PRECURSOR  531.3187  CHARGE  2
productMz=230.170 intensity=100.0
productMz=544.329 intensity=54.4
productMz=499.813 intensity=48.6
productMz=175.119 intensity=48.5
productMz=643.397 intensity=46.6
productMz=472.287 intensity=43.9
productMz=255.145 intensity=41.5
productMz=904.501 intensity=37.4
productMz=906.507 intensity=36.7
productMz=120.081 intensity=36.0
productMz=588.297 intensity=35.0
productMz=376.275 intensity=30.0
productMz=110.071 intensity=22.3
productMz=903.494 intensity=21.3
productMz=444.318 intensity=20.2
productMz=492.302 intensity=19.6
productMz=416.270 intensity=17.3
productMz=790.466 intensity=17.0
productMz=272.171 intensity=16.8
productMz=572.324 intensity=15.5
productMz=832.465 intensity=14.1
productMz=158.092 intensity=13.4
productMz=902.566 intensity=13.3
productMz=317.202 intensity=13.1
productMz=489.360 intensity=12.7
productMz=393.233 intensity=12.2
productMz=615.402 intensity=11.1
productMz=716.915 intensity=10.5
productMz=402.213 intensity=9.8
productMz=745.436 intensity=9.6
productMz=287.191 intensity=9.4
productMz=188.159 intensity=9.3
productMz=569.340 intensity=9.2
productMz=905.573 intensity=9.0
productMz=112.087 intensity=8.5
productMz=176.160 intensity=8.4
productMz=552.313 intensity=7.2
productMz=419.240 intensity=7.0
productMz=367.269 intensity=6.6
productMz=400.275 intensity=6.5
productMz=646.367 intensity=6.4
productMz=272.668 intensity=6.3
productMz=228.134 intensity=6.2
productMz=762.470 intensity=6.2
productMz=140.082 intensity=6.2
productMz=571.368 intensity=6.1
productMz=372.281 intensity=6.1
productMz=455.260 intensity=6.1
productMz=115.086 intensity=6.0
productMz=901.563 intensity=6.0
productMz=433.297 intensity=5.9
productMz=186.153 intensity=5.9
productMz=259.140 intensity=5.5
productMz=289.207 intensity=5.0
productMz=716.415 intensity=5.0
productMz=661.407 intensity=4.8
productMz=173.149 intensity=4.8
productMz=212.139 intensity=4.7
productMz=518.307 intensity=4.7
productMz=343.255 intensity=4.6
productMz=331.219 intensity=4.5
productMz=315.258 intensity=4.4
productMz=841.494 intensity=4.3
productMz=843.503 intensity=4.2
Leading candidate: (tmt)-SVQVFPR (very high, 99%)
Mods: a TMT 6/10/11-plex tag on the N-terminus
Explained intensity: 45%
Backbone bonds with an ion: 6 of 6
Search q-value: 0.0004
Annotated peaks:
y1 175.119
y2 272.171
y3 419.240
y4 518.307
y5 646.367
y6 745.436
b1 317.202
b2 416.270
b3 544.329
b4 643.397
b5 790.466
y1-NH3 158.092
y2-NH3 255.145
y3-NH3 402.213
a1 289.207
a4 615.402
a5 762.470
imm. R-NH3 112.087
imm. F 120.081
cleaved tag 230.170

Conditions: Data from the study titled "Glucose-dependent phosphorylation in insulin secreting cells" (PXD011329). The biological source of the sample is Rattus norvegicus. The enzyme used for digestion was trypsin. Acquisition instrument: LTQ Orbitrap Elite.